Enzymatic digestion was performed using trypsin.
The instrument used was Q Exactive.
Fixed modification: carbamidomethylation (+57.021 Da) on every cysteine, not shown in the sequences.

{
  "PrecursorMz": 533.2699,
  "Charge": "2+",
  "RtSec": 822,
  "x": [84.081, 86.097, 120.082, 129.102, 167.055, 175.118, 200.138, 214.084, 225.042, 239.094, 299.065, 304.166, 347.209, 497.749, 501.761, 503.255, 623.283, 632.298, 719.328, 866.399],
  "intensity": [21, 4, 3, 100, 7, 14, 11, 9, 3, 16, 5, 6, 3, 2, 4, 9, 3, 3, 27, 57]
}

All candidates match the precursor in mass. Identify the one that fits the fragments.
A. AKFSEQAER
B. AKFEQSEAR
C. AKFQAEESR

Answer: A (AKFSEQAER). The b and y ion matches total 8 for A, 6 for B and 6 for C.

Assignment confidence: 99%
What each peak is: y1 at 175.118 | y4 at 503.255 | y5 at 632.298 | y6 at 719.328 | y7 at 866.399 | y8^2+ at 497.749 | b2 at 200.138 | b3 at 347.209 | imm K-17 at 84.081 | imm F at 120.082